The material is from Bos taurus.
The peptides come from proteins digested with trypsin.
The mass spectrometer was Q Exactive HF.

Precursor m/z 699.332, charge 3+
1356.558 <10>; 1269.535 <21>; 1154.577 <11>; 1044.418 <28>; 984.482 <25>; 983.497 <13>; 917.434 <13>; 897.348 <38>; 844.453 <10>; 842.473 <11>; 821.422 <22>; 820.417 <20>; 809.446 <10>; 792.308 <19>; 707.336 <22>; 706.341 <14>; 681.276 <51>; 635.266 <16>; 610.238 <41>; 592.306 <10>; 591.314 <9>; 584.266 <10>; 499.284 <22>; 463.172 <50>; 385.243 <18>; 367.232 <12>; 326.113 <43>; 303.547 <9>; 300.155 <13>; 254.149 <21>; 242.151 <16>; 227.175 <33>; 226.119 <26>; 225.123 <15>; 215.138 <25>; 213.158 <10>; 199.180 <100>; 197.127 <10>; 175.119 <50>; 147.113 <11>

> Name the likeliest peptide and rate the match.
IIGTLQNSPQFSEAFHC(+47.98)R, highly likely, 90%

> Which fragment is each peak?
175.119 y1, 197.127 TL-H2O internal, 199.180 a2, 215.138 TL internal, 226.119 PQ internal, 227.175 b2, 242.151 LQ internal, 326.113 y2, 367.232 b4-H2O, 385.243 b4, 463.172 y3, 610.238 y4, 635.266 y10²⁺, 681.276 y5, 792.308 y6-H2O, 809.446 b8-H2O, 897.348 y7, 1044.418 y8, 1269.535 y10, 1356.558 y11

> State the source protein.
Neprilysin (MME, E1BPL8), residues 719 to 736.